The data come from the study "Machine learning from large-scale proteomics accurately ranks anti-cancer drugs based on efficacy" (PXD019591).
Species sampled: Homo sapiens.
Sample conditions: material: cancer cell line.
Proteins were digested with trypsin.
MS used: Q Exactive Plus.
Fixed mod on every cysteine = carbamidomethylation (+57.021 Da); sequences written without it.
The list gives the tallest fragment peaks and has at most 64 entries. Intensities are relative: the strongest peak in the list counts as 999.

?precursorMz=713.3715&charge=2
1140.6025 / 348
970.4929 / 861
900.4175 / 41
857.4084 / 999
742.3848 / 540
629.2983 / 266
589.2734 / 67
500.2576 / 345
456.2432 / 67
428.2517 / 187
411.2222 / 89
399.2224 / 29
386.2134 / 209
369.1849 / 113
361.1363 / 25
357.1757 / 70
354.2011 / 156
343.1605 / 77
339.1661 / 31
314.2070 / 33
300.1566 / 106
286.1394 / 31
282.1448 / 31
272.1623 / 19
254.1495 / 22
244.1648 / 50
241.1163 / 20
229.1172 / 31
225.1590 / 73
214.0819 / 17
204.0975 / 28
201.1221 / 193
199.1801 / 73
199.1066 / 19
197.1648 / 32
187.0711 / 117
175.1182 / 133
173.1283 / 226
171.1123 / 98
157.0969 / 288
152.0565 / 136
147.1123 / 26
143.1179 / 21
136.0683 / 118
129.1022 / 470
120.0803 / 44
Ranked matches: {"GVEGLIDIENPNR": "confident"}
Modifications: none | Elemental formula: C60H100N18O22 | Mass error: +1.7 ppm | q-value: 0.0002 | Organism: Homo sapiens
Fragment assignments: 129.10 is a2, 143.12 is int(GL-CO), 157.10 is b2, 171.11 is int(GL), 175.12 is y1, 187.07 is int(EG), 201.12 is int(VE-CO), 229.12 is int(VE), 282.14 is int(EGL-H2O), 286.14 is b3, 300.16 is int(EGL), 339.17 is int(IEN-H2O), 343.16 is b4, 357.18 is int(IEN), 369.18 is y3-NH3, 386.21 is y3, 399.22 is int(VEGL), 428.25 is a5, 456.24 is b5, 500.26 is y4, 629.30 is y5, 742.38 is y6, 857.41 is y7, 970.49 is y8, 1140.60 is y10